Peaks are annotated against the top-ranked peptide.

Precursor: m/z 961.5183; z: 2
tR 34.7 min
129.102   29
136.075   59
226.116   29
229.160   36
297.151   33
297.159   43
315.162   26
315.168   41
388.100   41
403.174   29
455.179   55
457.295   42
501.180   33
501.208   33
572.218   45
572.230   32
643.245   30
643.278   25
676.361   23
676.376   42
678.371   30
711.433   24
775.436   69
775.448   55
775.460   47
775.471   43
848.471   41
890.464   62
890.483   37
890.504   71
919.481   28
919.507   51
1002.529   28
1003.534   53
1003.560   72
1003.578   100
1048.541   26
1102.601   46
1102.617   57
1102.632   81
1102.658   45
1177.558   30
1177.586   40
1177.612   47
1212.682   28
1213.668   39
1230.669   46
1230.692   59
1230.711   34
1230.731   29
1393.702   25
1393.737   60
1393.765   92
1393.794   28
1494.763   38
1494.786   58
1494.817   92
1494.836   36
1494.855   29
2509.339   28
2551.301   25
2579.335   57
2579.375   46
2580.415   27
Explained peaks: y2+ at 229.160 | y5+ at 676.376 | y6+ at 775.448 | y7+ at 890.464 | y8+ at 1003.560 | y9+ at 1102.632 | y10+ at 1230.692 | y11+ at 1393.737 | y12+ at 1494.786 | b3+ at 315.168 | b8+ at 919.481 | y10-H2O+ at 1212.682 | y10-NH3+ at 1213.668 | b3-H2O+ at 297.159 | imm(Y) at 136.075
Proposed sequence: LNSLTYQVLDVQRYPL
Probability correct: 90%
Modifications: none; Molecular formula: C88H140N22O26; Monoisotopic mass: 1921.0309 Da; Precursor mass error: -4.6 ppm; Intensity explained: 27%; Bond coverage: 10 of 15; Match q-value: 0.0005; Protein match: Beta-1,4-galactosyltransferase 1 (B4GALT1, P15291); Position in protein: 371-386; Taxon: Homo sapiens; Residues whose order the peaks leave open: L1-S3, Q12-Y14, P15-L16

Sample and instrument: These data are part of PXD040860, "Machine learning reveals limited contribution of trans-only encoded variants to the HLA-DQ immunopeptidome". Source organism: Homo sapiens. Sample conditions: run type: fraction series; strain: IHW09090; material: HLA-homozygous B lymphoblastoid cells; medium: RPMI with 15% fetal bovine serum and sodium pyruvate; extract: HLA-DQ-bound peptides (SPVL3 antibody affinity eluate); fraction: RP-HPLC fraction 25. Undigested sample; no protease applied. Source instrument: TripleTOF 5600.